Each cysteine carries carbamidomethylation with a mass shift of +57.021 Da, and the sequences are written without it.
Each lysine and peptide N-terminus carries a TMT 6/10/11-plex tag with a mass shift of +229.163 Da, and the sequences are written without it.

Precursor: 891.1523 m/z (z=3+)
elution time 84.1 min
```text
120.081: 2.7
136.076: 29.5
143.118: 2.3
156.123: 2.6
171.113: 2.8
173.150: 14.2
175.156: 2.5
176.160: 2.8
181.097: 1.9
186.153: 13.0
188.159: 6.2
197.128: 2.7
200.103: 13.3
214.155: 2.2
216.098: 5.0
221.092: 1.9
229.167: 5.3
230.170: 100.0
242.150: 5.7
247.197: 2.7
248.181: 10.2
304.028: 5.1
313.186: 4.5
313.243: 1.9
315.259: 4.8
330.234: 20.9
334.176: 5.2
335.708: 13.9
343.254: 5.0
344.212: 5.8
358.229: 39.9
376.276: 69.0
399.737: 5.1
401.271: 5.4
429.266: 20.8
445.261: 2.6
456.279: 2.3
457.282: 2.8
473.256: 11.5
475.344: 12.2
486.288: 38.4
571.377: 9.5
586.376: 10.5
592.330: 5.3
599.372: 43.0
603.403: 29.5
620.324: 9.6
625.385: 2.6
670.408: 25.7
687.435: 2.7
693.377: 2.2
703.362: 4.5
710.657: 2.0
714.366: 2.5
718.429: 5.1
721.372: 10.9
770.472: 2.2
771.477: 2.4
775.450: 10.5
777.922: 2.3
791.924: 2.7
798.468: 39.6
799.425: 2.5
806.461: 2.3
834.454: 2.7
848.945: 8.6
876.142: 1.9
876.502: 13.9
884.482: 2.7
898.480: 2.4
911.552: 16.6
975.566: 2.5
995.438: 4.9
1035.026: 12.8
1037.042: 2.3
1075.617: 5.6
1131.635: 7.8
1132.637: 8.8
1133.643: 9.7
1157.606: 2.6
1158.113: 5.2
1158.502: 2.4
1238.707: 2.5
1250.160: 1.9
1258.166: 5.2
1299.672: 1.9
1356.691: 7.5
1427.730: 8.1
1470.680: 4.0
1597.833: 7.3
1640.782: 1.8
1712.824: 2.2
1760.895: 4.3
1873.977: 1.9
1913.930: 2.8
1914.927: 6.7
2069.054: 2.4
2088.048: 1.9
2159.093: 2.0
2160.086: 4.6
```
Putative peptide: not identified
Precursor neutral mass: 2670.435 Da

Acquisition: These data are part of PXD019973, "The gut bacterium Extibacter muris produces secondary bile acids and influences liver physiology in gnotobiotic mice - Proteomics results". Species of origin: Mus musculus. Sample details: material: liver. The proteins were cleaved with trypsin. Acquisition instrument: Q Exactive HF.